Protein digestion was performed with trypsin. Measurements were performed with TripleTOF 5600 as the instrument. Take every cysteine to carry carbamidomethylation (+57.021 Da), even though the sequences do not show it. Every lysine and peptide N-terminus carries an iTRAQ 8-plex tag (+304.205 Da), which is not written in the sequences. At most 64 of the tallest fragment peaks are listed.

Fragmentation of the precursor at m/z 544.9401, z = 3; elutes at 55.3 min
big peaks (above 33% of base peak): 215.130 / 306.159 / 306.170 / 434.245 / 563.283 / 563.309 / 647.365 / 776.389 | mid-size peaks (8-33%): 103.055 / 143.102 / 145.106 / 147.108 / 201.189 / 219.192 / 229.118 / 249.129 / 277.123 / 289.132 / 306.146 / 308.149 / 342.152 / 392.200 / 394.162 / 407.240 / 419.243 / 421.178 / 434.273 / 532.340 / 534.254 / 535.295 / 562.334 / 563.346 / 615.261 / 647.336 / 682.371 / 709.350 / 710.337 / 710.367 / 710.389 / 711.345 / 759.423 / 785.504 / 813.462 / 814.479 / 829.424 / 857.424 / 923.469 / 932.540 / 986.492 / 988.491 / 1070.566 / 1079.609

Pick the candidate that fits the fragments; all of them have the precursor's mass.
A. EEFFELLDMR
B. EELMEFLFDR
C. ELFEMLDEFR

It is A, EEFFELLDMR. How many b and y ions does each candidate match? 8 for A, 1 for B and 0 for C.

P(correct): 0.95
Matched peaks: 289.132 is y2-NH3 | 306.159 is y2 | 535.295 is a2 | 563.309 is b2 | 647.365 is y5 | 682.371 is a3 | 710.367 is b3 | 776.389 is y6 | 857.424 is b4 | 923.469 is y7 | 986.492 is b5